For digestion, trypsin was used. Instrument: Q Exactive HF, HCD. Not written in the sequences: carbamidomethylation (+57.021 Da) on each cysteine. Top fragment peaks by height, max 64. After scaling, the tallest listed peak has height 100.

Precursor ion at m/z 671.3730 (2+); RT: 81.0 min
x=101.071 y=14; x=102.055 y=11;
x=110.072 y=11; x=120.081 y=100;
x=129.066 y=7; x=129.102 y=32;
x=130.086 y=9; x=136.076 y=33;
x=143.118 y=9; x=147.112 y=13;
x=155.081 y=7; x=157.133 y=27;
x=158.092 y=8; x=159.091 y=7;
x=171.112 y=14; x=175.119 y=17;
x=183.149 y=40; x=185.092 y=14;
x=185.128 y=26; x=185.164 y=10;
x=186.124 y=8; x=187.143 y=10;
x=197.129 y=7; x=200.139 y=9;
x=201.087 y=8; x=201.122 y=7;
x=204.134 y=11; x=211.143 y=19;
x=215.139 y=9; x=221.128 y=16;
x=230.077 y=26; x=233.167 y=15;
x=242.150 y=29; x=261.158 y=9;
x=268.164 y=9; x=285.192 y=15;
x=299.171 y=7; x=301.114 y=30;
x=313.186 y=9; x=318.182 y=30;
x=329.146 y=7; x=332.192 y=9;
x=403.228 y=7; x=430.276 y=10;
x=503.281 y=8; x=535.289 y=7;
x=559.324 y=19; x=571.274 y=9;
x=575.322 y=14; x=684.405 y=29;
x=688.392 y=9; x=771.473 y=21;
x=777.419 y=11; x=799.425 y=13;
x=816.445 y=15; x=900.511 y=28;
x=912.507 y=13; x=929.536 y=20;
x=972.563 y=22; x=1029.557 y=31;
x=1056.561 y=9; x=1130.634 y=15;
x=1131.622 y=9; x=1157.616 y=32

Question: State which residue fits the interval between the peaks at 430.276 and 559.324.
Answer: The step is 129.048; glutamate (E) has residue mass 129.043 and matches it.

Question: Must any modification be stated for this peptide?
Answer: No, none to report.

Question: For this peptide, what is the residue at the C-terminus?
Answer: Arginine, written R.

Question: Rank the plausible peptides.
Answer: LAGAEEVLEAALR
Confidence: 0.99

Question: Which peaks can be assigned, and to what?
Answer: 102.055 -> immonium E, 157.133 -> a2, 158.092 -> y1-NH3, 175.119 -> y1, 185.128 -> b2, 242.150 -> b3, 285.192 -> a4, 313.186 -> b4, 329.146 -> internal-AGAE, 430.276 -> y4, 559.324 -> y5, 571.274 -> b6, 771.473 -> y7, 900.511 -> y8, 1029.557 -> y9, 1157.616 -> y11

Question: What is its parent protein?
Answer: Diacylglycerol kinase theta (DGKQ, P52824), residues 322 to 334.

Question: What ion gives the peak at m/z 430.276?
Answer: The peak at m/z 430.276 is the ion y4, which here means the last 4 residues (AALR), charge 1+.

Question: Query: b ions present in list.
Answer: b2, b3, b4 and b6.

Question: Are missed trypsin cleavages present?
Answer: Missed cleavages: none.